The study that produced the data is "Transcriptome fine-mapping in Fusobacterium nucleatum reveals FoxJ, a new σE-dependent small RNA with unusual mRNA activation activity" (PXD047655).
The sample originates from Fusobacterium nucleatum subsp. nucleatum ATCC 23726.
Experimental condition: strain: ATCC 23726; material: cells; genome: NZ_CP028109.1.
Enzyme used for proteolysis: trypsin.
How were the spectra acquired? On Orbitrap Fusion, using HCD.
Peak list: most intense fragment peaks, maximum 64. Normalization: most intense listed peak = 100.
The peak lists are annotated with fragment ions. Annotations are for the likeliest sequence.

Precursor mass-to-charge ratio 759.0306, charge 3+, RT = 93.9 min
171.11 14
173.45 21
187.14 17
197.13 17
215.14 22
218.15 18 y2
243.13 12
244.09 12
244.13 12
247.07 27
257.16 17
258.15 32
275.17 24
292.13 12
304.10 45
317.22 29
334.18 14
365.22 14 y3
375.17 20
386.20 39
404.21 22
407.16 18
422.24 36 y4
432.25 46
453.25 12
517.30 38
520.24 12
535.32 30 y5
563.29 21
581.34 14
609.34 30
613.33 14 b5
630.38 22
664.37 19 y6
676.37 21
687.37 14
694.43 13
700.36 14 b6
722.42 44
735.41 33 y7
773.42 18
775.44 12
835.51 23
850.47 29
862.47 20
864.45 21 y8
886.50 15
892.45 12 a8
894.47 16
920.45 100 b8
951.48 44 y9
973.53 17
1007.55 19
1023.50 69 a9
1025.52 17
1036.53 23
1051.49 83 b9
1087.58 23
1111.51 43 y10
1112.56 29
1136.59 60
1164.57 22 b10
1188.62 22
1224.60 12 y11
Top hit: IRDVESYGMLC[Carbamidomethyl]SEAELGFAK
Match confidence: confident
Elemental formula: C98H155N25O33S2
Matched intensity: 36%
Backbone bonds with an ion: 13 of 19
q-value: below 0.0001
Protein's organism: Fusobacterium nucleatum
Precursor neutral mass: 2274.070 Da
Probable second peptide in the scan: IGVTTHLIGDEVDAGYIIEQK (3+), giving b2 171.11, y2 275.17, y3 404.21, y4 517.30, b6 609.34, y5 630.38, b7 722.42, b8 835.51, y7 850.47, b10 1007.55, y9 1036.53